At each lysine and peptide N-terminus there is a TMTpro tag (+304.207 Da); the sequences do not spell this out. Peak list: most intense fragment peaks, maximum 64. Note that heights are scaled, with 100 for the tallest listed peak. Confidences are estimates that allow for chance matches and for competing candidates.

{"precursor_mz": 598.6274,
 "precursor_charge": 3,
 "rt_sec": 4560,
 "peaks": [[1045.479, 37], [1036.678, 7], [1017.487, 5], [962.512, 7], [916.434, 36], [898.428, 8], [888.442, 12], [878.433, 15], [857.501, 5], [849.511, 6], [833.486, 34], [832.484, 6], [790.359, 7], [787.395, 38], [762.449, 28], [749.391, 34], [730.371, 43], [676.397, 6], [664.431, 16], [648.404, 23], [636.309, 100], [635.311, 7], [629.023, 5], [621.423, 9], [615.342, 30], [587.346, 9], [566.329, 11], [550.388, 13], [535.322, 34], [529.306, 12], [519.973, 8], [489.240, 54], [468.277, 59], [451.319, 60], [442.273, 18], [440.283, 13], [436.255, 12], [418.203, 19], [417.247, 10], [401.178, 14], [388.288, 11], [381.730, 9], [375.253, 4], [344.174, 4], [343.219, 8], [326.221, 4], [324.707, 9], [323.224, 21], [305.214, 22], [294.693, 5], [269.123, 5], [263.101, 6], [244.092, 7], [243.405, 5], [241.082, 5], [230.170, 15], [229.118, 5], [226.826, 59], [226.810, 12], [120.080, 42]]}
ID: YFN(+0.98)GEELFANER (99%)
Modifications: deamidation on N3
Chemical formula: C75[13C]7H117N17[15N]2O26
Calculated monoisotopic mass: 1792.8593 Da
Error: +0.6 ppm
Explained intensity: 53%
Source protein: Probable cytochrome C-type biogenesis protein (Bd1606, Q6MMM1)
Protein positions: 100-111
Neutral mass: 1792.860 Da
Identified fragments:
636.309 → y5
468.277 → b1
489.240 → y4
730.371 → b3
120.080 → imm(F)
787.395 → b4
1045.479 → b6
916.434 → b5
749.391 → y6
615.342 → b2
305.214 → cleaved tag
418.203 → y3
878.433 → y7
401.178 → y3-NH3
440.283 → a1
888.442 → a5
587.346 → a2
898.428 → b5-H2O
244.092 → NE internal
263.101 → FN(+0.98) internal
1017.487 → a6

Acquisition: Proteins were subjected to digestion with trypsin. Which instrument? Orbitrap Fusion Lumos.